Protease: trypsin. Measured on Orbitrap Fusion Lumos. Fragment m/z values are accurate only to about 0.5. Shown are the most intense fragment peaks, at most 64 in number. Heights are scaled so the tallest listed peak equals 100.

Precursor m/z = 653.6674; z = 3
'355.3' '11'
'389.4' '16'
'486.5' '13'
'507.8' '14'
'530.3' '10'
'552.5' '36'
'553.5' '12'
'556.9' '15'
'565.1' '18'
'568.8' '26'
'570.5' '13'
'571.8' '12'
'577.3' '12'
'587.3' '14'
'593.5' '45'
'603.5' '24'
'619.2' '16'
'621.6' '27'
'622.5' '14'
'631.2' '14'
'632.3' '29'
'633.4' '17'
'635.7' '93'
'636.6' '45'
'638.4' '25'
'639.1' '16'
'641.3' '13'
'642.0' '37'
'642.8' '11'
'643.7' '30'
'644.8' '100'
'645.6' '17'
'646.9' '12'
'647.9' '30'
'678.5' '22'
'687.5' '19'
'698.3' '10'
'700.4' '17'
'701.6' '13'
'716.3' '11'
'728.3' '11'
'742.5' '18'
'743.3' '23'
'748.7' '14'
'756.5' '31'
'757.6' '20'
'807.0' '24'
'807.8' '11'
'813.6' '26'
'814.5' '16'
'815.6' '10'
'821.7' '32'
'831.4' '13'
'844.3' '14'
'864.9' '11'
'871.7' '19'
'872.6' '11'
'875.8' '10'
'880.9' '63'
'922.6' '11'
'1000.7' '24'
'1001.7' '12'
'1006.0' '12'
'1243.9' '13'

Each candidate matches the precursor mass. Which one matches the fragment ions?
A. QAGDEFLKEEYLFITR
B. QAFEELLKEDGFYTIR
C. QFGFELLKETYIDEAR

Answer: B
Matching the b and y ions to the spectrum gives 3 for A, 12 for B and 4 for C.

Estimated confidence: 99%
What each peak is:
y3: 389.4
y4: 552.5
y4 iso1: 553.5
y9^2+: 565.1
b10-18^2+: 593.5
y10^2+: 621.6
b11^2+: 631.2
prec-18^3+: 647.9
b6-18: 700.4
y12^2+: 742.5
y6: 756.5
y6 iso1: 757.6
y13^2+: 807.0
b7-18: 813.6
b7-18 iso1: 814.5
b7: 831.4
y7: 871.7
y7 iso1: 872.6
y14^2+: 880.9
y8: 1000.7
y8 iso1: 1001.7